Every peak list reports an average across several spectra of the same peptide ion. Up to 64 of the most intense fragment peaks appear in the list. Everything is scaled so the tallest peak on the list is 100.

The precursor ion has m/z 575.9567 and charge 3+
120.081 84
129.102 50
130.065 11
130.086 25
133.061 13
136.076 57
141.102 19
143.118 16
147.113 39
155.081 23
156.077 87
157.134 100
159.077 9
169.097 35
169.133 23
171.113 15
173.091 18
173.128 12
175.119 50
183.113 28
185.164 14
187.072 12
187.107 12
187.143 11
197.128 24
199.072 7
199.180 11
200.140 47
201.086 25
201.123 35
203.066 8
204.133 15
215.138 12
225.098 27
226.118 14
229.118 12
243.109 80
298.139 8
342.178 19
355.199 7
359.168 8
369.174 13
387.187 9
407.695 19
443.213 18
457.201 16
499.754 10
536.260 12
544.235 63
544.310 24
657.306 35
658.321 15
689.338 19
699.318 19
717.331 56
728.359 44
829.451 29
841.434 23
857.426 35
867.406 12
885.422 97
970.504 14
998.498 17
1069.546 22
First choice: ENRPGYPAIAISDVSH, probability 0.99
Modifications: none
Molecular formula: C75H116N22O25
Interpreted peaks: y1 +H (156.077); y2 +S (243.109); y3 +V (342.178); y4 +D (457.201); y5 +S (544.235); y6 +I (657.306); y7 +A (728.359); y8 +I (841.434); b6 (717.331); b6++ (359.168); b7++ +P (407.695); b8 +A (885.422); b8++ (443.213); b9 +I (998.498); b9++ (499.754); b10 +A (1069.546); y2-H2O (225.098); b5-H2O (536.260); b6-H2O (699.318); b8-H2O (867.406); a6 (689.338); a8 (857.426); a9 (970.504); PA-CO internal (141.102); PG internal (155.081); PA internal (169.097); IS-CO internal (173.128); IS-H2O internal (183.113); VS internal (187.107); IS internal (201.123); SD internal (203.066); AISD internal (387.187); immonium Y (136.076)

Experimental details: Source organism: Escherichia coli. Peptide fragmentation: HCD.